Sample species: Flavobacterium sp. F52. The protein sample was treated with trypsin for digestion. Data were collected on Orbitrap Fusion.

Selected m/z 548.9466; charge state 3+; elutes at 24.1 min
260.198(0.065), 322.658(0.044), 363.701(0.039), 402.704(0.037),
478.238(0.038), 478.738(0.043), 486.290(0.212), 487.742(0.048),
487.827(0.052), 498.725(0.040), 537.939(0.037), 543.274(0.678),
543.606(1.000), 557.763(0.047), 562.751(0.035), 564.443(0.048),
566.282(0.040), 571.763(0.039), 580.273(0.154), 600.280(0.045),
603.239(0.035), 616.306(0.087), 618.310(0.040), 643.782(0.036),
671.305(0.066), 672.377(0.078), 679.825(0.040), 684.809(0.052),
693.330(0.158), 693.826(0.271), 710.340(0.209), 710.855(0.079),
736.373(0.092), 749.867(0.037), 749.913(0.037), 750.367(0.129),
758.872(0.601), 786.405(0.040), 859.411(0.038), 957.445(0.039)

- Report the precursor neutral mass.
  The expression (m/z − 1.00728) × 3 evaluates to 1643.818 Da.

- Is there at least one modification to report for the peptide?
  None to report.

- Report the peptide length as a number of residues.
  Length: 13 residues.

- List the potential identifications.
  KPDFQDKNWPEIK
Confidence: almost certain

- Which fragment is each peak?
  y2 at 260.198, y4 at 486.290, y5 at 672.377, y6 at 786.405, y11(2+) at 710.340, y12(2+) at 758.872, b5 at 616.306, b9(2+) at 580.273, b11(2+) at 693.330, b12(2+) at 749.867, y12-17(2+) at 750.367, b8-18(2+) at 478.238, b9-17(2+) at 571.763, b11-17(2+) at 684.809, prec-17(3+) at 543.274, int PDFQD at 603.239, b8-18(2+)+i at 478.738, prec-17(3+)+i at 543.606

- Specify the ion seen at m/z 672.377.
  The peak at m/z 672.377 is y5: the last 5 residues (WPEIK), charge 1+.

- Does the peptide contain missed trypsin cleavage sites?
  1, namely after K7.